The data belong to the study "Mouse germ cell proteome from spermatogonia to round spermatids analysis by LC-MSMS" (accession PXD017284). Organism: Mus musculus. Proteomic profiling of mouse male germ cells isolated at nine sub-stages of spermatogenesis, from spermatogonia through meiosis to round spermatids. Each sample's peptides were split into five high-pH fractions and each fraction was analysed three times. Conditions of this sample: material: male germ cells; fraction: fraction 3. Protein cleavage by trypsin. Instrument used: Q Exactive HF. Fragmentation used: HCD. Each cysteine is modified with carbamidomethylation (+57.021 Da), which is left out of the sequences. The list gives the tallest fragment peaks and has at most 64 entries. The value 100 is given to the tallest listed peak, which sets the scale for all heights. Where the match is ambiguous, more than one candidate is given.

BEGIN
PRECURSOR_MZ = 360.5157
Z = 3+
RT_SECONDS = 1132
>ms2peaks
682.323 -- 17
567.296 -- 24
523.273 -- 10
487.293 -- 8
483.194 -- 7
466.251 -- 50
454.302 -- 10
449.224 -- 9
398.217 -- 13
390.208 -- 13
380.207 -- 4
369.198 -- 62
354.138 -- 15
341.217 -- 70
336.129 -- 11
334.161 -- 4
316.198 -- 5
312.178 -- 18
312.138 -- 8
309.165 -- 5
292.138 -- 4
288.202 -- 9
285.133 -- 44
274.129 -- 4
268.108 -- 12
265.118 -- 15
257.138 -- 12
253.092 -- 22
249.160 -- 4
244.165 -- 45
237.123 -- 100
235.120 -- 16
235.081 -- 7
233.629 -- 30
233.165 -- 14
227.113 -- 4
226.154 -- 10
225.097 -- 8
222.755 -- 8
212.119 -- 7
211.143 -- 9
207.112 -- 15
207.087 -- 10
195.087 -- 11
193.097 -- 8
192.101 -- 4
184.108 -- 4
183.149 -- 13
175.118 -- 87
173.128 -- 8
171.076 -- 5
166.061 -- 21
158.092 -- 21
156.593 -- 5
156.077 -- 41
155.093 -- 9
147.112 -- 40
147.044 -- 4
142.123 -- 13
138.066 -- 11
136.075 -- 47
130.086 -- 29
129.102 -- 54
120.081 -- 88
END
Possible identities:
1. LFHN[+0.9840]TPGHR	0.99
Elemental formula: C48H70N16O13
Precursor mass error: -5.1 ppm
Intensity explained: 36%
Bond coverage: 6 of 8
Source protein: Transducin beta-like protein 2 (Tbl2, Q9R099)
Taxon: Mus musculus
Order not shown by the fragments: L1-H3
Assignments: y1 +R (175.118) | y2 +H (312.178) | y2++ (156.593) | y3 +G (369.198) | y4 +P (466.251) | y4++ (233.629) | y5 +T (567.296) | y6 +N[+0.9840] (682.323) | b3 +LFH (398.217) | y1-NH3 (158.092) | y4-NH3 (449.224) | b3-H2O (380.207) | a2 (233.165) | int PGH (292.138) | int HN[+0.9840]T-H2O (336.129) | int HN[+0.9840]T (354.138) | imm F (120.081)